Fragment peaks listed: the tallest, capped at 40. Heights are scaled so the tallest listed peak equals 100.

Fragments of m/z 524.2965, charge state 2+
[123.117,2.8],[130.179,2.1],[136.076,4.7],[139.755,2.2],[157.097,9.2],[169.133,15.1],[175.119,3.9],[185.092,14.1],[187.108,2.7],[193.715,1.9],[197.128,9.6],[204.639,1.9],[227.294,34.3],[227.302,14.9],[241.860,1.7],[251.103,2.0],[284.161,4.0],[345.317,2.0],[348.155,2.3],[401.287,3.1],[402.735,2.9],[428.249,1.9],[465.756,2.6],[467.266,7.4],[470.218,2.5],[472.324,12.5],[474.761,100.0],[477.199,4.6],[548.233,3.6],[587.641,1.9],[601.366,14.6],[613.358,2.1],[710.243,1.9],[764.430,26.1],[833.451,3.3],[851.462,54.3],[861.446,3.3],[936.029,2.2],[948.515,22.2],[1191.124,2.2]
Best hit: VPSYQ[+0.9840]ALLR
Certainty: confident, 99%
Calculated mass: 1046.5760 Da
Cleavages seen: 7 of 8
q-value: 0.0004
Protein: Collagen alpha-1(VI) chain (COL6A1, P12109)
Position in protein: 1006-1014
Stretches of unproven order: none
Peak labels:
y1 175.119
y3 401.287
y4 472.324
y5 601.366
y6 764.430
y7 851.462
y8 948.515
y8^2+ 474.761
b2 197.128
b3 284.161
y7-18 833.451
y8-18^2+ 465.756
a2 169.133
int PS-28 157.097
int PS 185.092
int SY 251.103
int PSY 348.155
int PSYQ[+0.9840] 477.199
int PSYQ[+0.9840]A 548.233
immonium Y 136.076

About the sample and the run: organism=Homo sapiens. Carotid endarterectomy specimens from symptomatic and asymptomatic patients were dissected into the maximally diseased plaque zone and adjacent marginal zones. Extracellular vesicles were isolated from each region and profiled by label-free proteomics alongside a subset of intact tissues. The aim is to see how the plaque vesicle proteome differs by symptom status and tissue region. enzyme=trypsin. Spectra were acquired by HCD fragmentation; the instrument was Orbitrap Exploris 480.